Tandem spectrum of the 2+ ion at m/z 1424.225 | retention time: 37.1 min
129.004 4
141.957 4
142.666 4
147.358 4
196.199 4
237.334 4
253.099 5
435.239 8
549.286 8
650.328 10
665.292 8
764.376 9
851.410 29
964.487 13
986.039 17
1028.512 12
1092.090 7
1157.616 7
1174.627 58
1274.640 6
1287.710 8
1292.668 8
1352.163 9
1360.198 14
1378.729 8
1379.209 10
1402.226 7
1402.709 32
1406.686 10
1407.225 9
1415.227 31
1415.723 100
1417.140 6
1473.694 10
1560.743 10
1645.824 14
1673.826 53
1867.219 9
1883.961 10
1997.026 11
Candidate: YTNANTPDRLQQASLPLLSNTNC(cam)KK
Est. probability: 0.90
PTMs: carbamidomethylation on C23 | Elemental formula: C120H199N37O41S | Explained intensity: 71% | Backbone bonds with an ion: 11 of 24 | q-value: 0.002 | Precursor neutral mass: 2846.435 Da | Stretches of unproven order: Y1-T6, P7-D8, R9-A13, P16-L17, C23-K25
Peak assignments:
| m/z | ion |
|---|---|
| 435.24 | y3 |
| 549.29 | y4 |
| 650.33 | y5 |
| 665.29 | b6 |
| 764.38 | y6 |
| 851.41 | y7 |
| 964.49 | y8 |
| 986.04 | y17^2+ |
| 1092.09 | y19^2+ |
| 1157.62 | y10-17 |
| 1174.63 | y10 |
| 1287.71 | y11 |
| 1415.23 | precursor-18^2+ |
| 1415.72 | precursor-17^2+ |
| 1473.69 | b13 |
| 1560.74 | b14 |
| 1645.82 | a15 |
| 1673.83 | b15 |
| 1883.96 | b17 |
| 1997.03 | b18 |

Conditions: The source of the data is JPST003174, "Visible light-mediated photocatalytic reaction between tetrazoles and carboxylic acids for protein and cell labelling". enzyme=trypsin. Fragmentation method: HCD.